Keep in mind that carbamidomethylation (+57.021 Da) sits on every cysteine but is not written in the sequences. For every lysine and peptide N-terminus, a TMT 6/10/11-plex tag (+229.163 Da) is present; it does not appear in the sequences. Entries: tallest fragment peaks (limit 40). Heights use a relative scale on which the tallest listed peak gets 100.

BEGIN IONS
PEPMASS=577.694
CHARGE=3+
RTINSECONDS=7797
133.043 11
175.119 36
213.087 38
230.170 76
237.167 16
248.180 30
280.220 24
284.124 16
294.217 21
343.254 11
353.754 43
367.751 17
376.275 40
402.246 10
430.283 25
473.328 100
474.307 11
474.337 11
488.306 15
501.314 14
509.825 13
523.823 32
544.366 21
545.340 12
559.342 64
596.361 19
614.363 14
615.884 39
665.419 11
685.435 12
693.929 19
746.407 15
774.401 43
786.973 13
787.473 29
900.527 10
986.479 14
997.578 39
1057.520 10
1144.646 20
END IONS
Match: KFPGSAALVGAVR, probability 0.99
Modifications: only the fixed ones | Formula: C74[13C]8H137N19[15N]2O19 | Monoisotopic mass: 1730.0609 Da | Cleavages seen: 10 of 12 | Protein match: Death-inducer obliterator 1 (DIDO1, Q9BTC0) | Location: 627-639 | Organism: Homo sapiens | Neutral mass: 1730.060 Da | Order not fixed by the main ion series: G4-S5, A11-V12
Explained peaks: y(1) at 175.119, intact tag at 230.170, b(1)^2+ at 294.217, b(2)^2+ at 367.751, y(4) at 402.246, b(5)^2+ at 488.306, y(5) at 501.314, b(6)^2+ at 523.823, b(7)^2+ at 559.342, b(8)^2+ at 615.884, b(9)^2+ at 665.419, y(7) at 685.435, b(10)^2+ at 693.929, y(10) at 900.527, y(11) at 997.578, y(12) at 1144.646

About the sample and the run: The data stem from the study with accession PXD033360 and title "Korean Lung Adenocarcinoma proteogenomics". The sample was obtained from Homo sapiens. Digestion enzyme: trypsin. Measured on Q Exactive (HCD).